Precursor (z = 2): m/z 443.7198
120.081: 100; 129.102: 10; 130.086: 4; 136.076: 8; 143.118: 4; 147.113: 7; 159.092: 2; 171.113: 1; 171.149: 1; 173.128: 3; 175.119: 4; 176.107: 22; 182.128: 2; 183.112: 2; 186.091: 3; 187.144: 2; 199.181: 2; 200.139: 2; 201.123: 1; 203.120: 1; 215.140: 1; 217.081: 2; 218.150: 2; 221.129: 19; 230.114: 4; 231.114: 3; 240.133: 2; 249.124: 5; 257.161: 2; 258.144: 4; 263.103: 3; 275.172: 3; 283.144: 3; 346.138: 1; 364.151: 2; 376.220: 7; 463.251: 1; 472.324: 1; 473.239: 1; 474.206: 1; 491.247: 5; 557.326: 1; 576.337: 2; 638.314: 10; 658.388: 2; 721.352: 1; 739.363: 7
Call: FTFDTQK
Confidence: secure
Mods: none
Molecular formula: C41H59N9O13
Calculated mass: 885.4232 Da
Matched intensity: 72%
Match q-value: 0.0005
Neutral mass: 885.425 Da
Order not shown by the fragments: none
Fragment matches: [(120.081, "imm(F)"), (129.102, "y(1)-H2O"), (130.086, "y(1)-NH3"), (147.113, "y(1)"), (217.081, "DT internal"), (221.129, "a(2)"), (230.114, "TQ internal"), (231.114, "b(2)-H2O"), (249.124, "b(2)"), (257.161, "y(2)-H2O"), (258.144, "y(2)-NH3"), (263.103, "FD internal"), (275.172, "y(2)"), (346.138, "TFD-H2O internal"), (364.151, "TFD internal"), (376.220, "y(3)"), (473.239, "y(4)-H2O"), (491.247, "y(4)"), (638.314, "y(5)"), (721.352, "y(6)-H2O"), (739.363, "y(6)")]

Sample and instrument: Digestion enzyme: trypsin. Fragment spectra were generated by HCD and measured on Q Exactive HF.